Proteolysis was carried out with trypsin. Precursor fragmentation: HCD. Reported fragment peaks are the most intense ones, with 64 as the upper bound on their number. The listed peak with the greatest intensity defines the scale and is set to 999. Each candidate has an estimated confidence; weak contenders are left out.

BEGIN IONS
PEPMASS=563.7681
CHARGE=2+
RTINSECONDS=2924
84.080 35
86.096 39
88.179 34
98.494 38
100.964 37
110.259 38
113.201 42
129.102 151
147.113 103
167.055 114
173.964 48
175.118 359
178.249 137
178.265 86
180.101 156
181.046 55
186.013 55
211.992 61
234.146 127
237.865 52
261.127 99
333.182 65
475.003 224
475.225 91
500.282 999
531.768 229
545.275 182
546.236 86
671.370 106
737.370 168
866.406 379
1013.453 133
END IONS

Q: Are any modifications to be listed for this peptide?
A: Yes, the peptide carries oxidation on M2.

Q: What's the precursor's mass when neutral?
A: 1125.522 Da, which is the difference m/z − 1.00728 multiplied by 2.

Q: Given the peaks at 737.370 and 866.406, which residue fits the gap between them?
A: Observed difference: 129.036. Matching residue: glutamate (E). Residue mass: 129.043.

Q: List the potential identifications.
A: IM(ox)ESSSELSK
Assignment confidence: very high, 99%

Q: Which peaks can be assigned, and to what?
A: imm K-NH3 = 84.080, imm L/I = 86.096, y1-H2O+ = 129.102, y1+ = 147.113, y2+ = 234.146, b2+ = 261.127, p-CH4SO++ = 531.768, y7+ = 737.370, y8+ = 866.406, y9+ = 1013.453